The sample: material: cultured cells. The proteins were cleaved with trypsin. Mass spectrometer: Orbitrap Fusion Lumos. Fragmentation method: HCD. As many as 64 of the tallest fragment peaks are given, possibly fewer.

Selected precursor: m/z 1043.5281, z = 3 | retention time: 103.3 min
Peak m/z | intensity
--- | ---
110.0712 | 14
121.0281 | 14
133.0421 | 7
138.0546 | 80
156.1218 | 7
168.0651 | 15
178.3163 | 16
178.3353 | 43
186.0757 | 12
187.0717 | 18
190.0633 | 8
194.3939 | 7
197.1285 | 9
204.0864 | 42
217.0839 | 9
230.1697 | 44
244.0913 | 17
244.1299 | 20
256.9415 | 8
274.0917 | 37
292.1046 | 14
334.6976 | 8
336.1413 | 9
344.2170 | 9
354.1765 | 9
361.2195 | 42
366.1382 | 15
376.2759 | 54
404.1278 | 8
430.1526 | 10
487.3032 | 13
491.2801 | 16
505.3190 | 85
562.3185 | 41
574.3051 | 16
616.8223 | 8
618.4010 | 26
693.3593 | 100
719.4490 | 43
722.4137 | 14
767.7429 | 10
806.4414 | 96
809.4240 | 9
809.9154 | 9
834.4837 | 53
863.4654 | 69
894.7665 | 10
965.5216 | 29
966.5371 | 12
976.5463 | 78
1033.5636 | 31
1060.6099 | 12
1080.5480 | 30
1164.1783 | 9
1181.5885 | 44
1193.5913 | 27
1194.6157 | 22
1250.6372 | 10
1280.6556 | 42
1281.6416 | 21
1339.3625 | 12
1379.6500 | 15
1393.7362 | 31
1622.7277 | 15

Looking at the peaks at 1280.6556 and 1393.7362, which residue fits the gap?
The gap is 113.0806, which matches leucine or isoleucine (L/I), residue mass 113.0841.

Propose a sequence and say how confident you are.
(tmt)-NFAMIGLGC(cam)GEGGEIIVTDMDTIEK(tmt), almost certain, 99%

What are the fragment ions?
y(1)	376.2759
y(2)	505.3190
y(3)	618.4010
y(4)	719.4490
y(5)	834.4837
y(6)	965.5216
y(7)	1080.5480
y(8)	1181.5885
y(9)	1280.6556
y(10)	1393.7362
b(1)	344.2170
b(2)	491.2801
b(3)	562.3185
b(4)	693.3593
b(5)	806.4414
b(6)	863.4654
b(7)	976.5463
b(8)	1033.5636
b(9)	1193.5913
b(10)	1250.6372
b(11)	1379.6500
b(14)	1622.7277
y(2)-18	487.3032
y(12)-18^2+	809.4240
y(12)-17^2+	809.9154
internal GE	187.0717
internal GEG	244.0913
immonium C(cam)	133.0421
cleaved tag	230.1697